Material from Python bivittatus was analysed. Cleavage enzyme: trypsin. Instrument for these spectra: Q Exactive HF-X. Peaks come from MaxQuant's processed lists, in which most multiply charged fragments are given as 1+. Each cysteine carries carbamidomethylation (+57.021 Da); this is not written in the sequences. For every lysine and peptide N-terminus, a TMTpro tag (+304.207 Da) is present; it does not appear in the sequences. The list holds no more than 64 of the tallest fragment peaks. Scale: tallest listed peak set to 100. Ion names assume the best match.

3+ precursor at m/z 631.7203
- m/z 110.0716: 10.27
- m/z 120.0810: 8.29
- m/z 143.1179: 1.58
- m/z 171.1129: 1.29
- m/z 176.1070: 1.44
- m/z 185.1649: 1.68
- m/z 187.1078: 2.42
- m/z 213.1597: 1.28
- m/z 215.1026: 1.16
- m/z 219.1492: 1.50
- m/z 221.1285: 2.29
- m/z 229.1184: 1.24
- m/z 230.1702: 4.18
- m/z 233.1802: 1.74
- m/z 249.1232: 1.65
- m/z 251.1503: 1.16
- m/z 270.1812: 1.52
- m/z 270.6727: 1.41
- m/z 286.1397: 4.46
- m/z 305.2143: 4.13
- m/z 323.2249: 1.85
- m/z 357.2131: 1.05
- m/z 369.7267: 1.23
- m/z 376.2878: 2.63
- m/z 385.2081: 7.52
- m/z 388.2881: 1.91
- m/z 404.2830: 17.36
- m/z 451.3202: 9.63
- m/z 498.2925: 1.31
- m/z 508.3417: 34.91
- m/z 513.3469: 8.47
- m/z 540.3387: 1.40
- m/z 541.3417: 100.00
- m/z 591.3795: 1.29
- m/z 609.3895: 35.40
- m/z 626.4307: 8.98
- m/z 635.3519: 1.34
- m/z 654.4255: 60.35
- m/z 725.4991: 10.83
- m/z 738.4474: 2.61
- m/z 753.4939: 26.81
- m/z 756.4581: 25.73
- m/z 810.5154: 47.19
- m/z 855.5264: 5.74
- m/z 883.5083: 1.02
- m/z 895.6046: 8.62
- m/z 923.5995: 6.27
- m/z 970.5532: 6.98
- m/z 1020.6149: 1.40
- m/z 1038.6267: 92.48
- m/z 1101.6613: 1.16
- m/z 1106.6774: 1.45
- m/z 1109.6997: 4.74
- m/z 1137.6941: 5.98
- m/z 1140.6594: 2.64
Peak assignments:
| m/z | ion |
|---|---|
| 541.3417 | b2 |
| 1038.6267 | b7 |
| 654.4255 | b3 |
| 810.5154 | b5 |
| 609.3895 | y3 |
| 508.3417 | y2 |
| 753.4939 | b4 |
| 756.4581 | y4 |
| 404.2830 | b1 |
| 725.4991 | a4 |
| 110.0716 | H immonium |
| 451.3202 | y1 |
| 626.4307 | a3 |
| 895.6046 | a6 |
| 513.3469 | a2 |
| 120.0810 | F immonium |
| 385.2081 | int(VGID) |
| 970.5532 | y6 |
| 923.5995 | b6 |
| 1137.6941 | b8 |
| 855.5264 | y5 |
| 1109.6997 | a8 |
| 286.1397 | int(GID) |
| 305.2143 | cleaved tag |
| 1140.6594 | y8 |
| 376.2878 | a1 |
| 738.4474 | y4-18 |
| 187.1078 | int(DV-28) |
| 221.1285 | int(FT-28) |
| 185.1649 | int(LV-28) |
| 249.1232 | int(FT) |
| 143.1179 | int(GI-28) |
| 270.1812 | int(LVG) |
| 1020.6149 | b7-18 |
| 591.3795 | y3-18 |
| 171.1129 | int(GI) |
| 213.1597 | int(LV) |
| 229.1184 | int(ID) |
| 369.7267 | y4-18^2 |
| 251.1503 | int(HL) |
| 215.1026 | int(DV) |
Best hit: VHLVGIDVFTGK
Estimated probability: 99%
Close rivals: none close
Mods: only the fixed ones
Molecular formula: C76[13C]14H147N17[15N]4O22
Cleavages seen: 11 of 11
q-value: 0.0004
Taxon: Python bivittatus
Neutral mass: 1892.139 Da
Residues whose order the peaks leave open: none